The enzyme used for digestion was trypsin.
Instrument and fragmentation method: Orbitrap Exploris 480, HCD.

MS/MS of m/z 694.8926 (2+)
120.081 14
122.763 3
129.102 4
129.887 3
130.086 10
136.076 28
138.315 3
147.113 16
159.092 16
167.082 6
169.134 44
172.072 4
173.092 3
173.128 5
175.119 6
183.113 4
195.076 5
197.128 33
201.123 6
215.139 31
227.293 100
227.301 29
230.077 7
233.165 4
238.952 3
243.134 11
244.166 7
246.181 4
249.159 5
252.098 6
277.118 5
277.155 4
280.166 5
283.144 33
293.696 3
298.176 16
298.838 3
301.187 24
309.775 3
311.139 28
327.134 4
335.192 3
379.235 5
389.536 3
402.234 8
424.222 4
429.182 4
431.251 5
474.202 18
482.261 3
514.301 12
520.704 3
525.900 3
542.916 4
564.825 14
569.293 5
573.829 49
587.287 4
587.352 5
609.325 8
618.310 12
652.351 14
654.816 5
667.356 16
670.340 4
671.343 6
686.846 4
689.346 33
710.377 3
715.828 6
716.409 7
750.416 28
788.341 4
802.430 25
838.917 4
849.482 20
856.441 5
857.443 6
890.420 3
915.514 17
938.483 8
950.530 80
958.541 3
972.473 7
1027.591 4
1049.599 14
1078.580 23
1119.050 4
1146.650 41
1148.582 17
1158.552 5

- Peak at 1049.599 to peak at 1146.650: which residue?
  Spacing 97.051 -> proline (P), residue mass 97.053.

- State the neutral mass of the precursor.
  With 1.00728 as the proton mass, (m/z − 1.00728) × 2 = 1387.771 Da.

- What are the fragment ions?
  136.08 -> imm(Y), 215.14 -> a2, 243.13 -> b2, 280.17 -> int(PVT-H2O), 298.18 -> int(PVT), 431.25 -> y4, 564.83 -> y10-H2O++, 573.83 -> y10++, 587.35 -> y5, 716.41 -> int(PVTVYR), 750.42 -> y6, 802.43 -> b7, 849.48 -> y7, 950.53 -> y8, 958.54 -> b8, 1049.60 -> y9, 1146.65 -> y10

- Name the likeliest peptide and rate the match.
  EIPVTVYRPTLT (firm)

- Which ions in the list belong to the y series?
  y4, y5, y6, y7, y8, y9 and y10.

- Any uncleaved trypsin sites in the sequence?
  No missed cleavages.